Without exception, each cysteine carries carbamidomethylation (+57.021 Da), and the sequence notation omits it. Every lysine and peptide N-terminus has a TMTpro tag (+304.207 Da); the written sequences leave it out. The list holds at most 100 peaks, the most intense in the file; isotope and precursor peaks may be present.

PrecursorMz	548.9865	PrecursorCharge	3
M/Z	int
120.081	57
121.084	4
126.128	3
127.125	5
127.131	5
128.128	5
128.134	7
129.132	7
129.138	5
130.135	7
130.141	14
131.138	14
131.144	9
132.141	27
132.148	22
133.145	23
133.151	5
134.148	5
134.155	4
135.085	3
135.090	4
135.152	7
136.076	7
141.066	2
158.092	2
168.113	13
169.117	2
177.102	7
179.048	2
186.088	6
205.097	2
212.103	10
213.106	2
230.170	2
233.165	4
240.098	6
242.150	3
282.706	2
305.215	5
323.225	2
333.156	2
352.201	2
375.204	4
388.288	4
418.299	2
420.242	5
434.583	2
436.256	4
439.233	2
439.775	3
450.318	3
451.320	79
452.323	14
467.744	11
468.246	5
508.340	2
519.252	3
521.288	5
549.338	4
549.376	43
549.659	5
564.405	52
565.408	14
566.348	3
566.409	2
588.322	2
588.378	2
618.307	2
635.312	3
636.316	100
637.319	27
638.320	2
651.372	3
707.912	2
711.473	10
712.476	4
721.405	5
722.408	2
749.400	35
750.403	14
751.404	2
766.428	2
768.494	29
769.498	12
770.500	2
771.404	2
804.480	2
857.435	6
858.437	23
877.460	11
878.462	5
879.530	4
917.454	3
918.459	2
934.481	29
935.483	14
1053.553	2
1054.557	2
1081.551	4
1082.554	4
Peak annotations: 451.320 is y1, 564.405 is y2, 282.706 is y2^2+, 711.473 is y3, 768.494 is y4, 420.242 is b1, 521.288 is b2, 636.316 is b3, 749.400 is b4, 877.460 is b5, 934.481 is b6, 1081.551 is b7, 879.530 is y5-17, 618.307 is b3-18, 917.454 is b6-17, 721.405 is a4, 1053.553 is a7, 158.092 is internal QG-28, 177.102 is internal GF-28, 186.088 is internal QG, 205.097 is internal GF, 242.150 is internal IQ, 333.156 is internal QGF, 120.081 is immonium F, 305.215 is intact tag, 126.128 is tag reporter, 127.125 is tag reporter, 127.131 is tag reporter, 128.128 is tag reporter, 128.134 is tag reporter, 129.132 is tag reporter, 129.138 is tag reporter, 130.135 is tag reporter, 130.141 is tag reporter, 131.138 is tag reporter, 131.144 is tag reporter, 132.141 is tag reporter, 132.148 is tag reporter, 133.145 is tag reporter, 133.151 is tag reporter, 134.148 is tag reporter, 134.155 is tag reporter, 135.152 is tag reporter, 121.084 is immonium F isotope, 452.323 is y1 isotope, 565.408 is y2 isotope, 566.409 is y2 2nd isotope, 637.319 is b3 isotope, 638.320 is b3 2nd isotope, 712.476 is y3 isotope, 722.408 is a4 isotope, 750.403 is b4 isotope, 751.404 is b4 2nd isotope, 769.498 is y4 isotope, 770.500 is y4 2nd isotope, 878.462 is b5 isotope, 918.459 is b6-17 isotope, 935.483 is b6 isotope, 1054.557 is a7 isotope, 1082.554 is b7 isotope
Top hit: DTDIQGFLK
Match confidence: 99%
Calculated monoisotopic mass: 1643.9380 Da
Explained intensity: 79%
Bonds covered: 8 of 8
Protein match: Nuclear pore complex protein Nup93 (Nup93, Q8BJ71)
Residues the ladder does not order: none

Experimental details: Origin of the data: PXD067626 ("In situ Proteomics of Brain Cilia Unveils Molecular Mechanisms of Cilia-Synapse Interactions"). The sample originates from Mus musculus. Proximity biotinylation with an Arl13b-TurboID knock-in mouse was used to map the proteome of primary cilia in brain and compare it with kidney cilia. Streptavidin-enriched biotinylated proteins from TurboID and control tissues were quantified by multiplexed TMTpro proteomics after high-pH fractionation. The sample: extract: streptavidin-enriched biotinylated proteins; fraction: fraction 6. The sample was digested using trypsin. The method of fragmentation was HCD.